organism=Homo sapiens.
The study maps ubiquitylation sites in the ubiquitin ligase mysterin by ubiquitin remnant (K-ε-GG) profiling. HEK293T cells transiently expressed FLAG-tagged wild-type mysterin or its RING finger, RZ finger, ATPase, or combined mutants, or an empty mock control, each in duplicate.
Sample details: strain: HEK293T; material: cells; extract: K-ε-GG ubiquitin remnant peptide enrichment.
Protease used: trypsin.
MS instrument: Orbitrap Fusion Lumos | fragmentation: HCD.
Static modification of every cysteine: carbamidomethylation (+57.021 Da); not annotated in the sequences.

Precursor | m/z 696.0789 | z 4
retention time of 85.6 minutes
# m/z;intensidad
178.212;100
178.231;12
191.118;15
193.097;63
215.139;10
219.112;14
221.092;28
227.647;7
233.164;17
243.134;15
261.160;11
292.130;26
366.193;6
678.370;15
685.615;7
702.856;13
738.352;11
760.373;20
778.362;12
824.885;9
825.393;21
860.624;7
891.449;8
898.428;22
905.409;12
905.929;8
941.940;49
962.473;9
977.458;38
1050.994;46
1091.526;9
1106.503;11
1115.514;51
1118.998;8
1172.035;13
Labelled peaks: 191.118 -> internal-AF-CO; 193.097 -> a2; 215.139 -> internal-IE-CO; 219.112 -> internal-AF; 221.092 -> b2; 233.164 -> internal-FI-CO; 243.134 -> internal-IE; 261.160 -> internal-FI; 292.130 -> b3; 702.856 -> y11 2+; 760.373 -> y12 2+; 778.362 -> y6; 824.885 -> y13 2+; 891.449 -> y7; 898.428 -> y14 2+; 941.940 -> y15 2+; 962.473 -> y8; 977.458 -> y16 2+; 1050.994 -> y17 2+; 1091.526 -> y9; 1106.503 -> y18-H2O 2+; 1115.514 -> y18 2+
Interpretation: GYAFIEFASFEDAK[+114.0429]EALNSCNKR [0.98]
Theoretical neutral mass: 2780.2864 Da
Precursor mass error: +0.0 ppm
Intensity explained: 69%
Observed mass: 2780.286 Da